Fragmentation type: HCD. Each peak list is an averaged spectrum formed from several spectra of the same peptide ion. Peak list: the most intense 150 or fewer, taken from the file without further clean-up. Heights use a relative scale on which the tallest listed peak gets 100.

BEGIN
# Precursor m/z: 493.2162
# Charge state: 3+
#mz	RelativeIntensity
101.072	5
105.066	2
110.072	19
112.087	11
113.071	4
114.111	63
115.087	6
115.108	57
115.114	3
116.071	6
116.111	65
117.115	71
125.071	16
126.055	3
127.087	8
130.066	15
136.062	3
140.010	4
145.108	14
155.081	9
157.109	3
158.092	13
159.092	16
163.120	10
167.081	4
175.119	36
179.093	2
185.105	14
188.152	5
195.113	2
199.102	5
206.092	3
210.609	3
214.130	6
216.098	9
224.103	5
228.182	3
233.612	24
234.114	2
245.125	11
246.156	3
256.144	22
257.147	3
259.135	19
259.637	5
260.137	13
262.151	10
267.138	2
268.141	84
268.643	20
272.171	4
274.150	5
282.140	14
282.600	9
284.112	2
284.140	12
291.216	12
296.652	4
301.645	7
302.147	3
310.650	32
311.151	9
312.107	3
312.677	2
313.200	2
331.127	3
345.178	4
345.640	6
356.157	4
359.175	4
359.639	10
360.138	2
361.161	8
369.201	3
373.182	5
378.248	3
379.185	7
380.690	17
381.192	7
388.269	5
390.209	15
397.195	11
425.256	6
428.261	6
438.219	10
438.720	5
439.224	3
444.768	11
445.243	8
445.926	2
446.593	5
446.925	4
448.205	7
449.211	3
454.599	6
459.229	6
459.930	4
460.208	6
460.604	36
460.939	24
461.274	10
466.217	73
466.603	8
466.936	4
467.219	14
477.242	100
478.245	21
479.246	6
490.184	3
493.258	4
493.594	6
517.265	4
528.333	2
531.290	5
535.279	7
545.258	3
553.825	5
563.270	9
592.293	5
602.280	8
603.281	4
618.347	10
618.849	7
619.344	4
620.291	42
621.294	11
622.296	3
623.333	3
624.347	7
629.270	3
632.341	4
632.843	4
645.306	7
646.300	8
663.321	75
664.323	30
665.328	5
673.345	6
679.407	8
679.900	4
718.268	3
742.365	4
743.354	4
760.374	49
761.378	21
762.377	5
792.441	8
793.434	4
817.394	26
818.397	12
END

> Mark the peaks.
101.072 = immonium Q | 110.072 = immonium H | 112.087 = immonium R-17 | 114.111 = reporter ion | 115.108 = reporter ion | 115.114 = reporter ion | 116.111 = reporter ion | 117.115 = reporter ion | 127.087 = internal PG-28 | 145.108 = whole tag | 155.081 = internal PG | 157.109 = y(1)-18 | 158.092 = y(1)-17 | 159.092 = immonium W | 175.119 = y(1) | 199.102 = b(2)(2+) | 216.098 = internal SQ | 233.612 = b(3)-98(2+) | 234.114 = b(3)-98(2+) isotope | 245.125 = y(2)-17 | 256.144 = internal PW-28 | 257.147 = internal PW-28 isotope | 262.151 = y(2) | 282.140 = b(4)-98(2+) | 282.600 = b(3)(2+) | 284.140 = internal PW | 310.650 = b(5)-98(2+) | 311.151 = b(5)-98(2+) isotope | 331.127 = b(4)(2+) | 359.175 = b(6)-98(2+) | 359.639 = b(5)(2+) | 360.138 = b(5)(2+) isotope | 369.201 = a(2) | 373.182 = y(3)-17 | 379.185 = b(2)-18 | 380.690 = y(6)(2+) | 381.192 = y(6)(2+) isotope | 390.209 = y(3) | 397.195 = b(2) | 438.219 = internal PGPW | 439.224 = internal PGPW isotope | 459.229 = y(4)-18 | 466.217 = b(3)-98 | 467.219 = b(3)-98 isotope | 477.242 = y(4) | 478.245 = y(4) isotope | 479.246 = y(4) 2nd isotope | 563.270 = b(4)-98 | 620.291 = b(5)-98 | 621.294 = b(5)-98 isotope | 622.296 = b(5)-98 2nd isotope | 645.306 = y(5)-18 | 646.300 = y(5)-17 | 663.321 = y(5) | 664.323 = y(5) isotope | 665.328 = y(5) 2nd isotope | 718.268 = b(5) | 742.365 = y(6)-18 | 743.354 = y(6)-17 | 760.374 = y(6) | 761.378 = y(6) isotope | 762.377 = y(6) 2nd isotope | 817.394 = y(7) | 818.397 = y(7) isotope

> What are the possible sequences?
[iTRAQ4plex]-DHS[Phospho]PGPWSQSR, probability 99%

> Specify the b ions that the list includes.
b2, b3, b4 and b5.

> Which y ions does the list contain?
y1, y2, y3, y4, y5, y6 and y7.